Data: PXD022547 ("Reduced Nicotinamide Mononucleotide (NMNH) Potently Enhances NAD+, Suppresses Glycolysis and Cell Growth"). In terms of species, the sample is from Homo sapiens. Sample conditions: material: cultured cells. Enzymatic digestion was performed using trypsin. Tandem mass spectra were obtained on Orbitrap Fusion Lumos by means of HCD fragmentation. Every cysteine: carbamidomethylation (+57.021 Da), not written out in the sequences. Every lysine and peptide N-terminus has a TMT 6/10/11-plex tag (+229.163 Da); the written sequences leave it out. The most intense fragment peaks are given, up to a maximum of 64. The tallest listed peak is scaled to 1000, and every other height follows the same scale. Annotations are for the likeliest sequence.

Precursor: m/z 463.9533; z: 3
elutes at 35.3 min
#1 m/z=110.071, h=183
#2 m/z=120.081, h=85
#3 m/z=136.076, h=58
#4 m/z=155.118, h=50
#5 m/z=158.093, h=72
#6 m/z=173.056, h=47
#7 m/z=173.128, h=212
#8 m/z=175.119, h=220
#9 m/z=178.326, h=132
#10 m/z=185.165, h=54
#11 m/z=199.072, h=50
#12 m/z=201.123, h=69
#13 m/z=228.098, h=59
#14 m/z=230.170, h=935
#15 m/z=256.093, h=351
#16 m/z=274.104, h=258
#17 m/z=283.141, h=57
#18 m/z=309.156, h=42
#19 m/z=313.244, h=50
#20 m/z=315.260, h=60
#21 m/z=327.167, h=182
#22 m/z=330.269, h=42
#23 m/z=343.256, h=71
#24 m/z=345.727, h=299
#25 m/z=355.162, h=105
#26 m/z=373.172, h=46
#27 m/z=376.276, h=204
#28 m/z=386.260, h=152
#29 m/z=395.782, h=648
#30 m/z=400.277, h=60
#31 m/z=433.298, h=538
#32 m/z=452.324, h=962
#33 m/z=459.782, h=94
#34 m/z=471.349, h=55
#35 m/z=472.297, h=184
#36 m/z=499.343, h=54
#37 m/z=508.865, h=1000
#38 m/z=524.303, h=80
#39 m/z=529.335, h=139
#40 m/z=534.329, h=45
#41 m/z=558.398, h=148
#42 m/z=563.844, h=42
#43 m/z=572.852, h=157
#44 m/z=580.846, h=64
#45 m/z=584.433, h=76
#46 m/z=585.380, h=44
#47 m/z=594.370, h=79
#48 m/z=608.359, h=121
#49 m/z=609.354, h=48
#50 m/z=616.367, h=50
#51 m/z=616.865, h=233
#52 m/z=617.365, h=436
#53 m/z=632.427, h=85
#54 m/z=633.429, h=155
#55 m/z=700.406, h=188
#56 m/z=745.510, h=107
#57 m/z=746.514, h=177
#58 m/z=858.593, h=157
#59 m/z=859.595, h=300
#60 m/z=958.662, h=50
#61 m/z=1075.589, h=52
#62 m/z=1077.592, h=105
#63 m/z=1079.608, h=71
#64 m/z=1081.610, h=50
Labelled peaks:
mz,ion
175.119,y1
345.727,y4 2+
459.782,y6 2+
524.303,y7 2+
343.256,b1
472.297,b2
585.380,b3
700.406,b4
529.335,b5 2+
572.852,b6 2+
158.093,y1-NH3
563.844,b6-H2O 2+
315.260,a1
230.170,intact tag
Candidate peptides: {"IELDKSAR": "almost certain"}
Calculated monoisotopic mass: 1388.8393 Da; Error: -0.9 ppm; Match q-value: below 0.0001; Taxon: Homo sapiens; Observed mass: 1388.838 Da; Order not fixed by the main ion series: none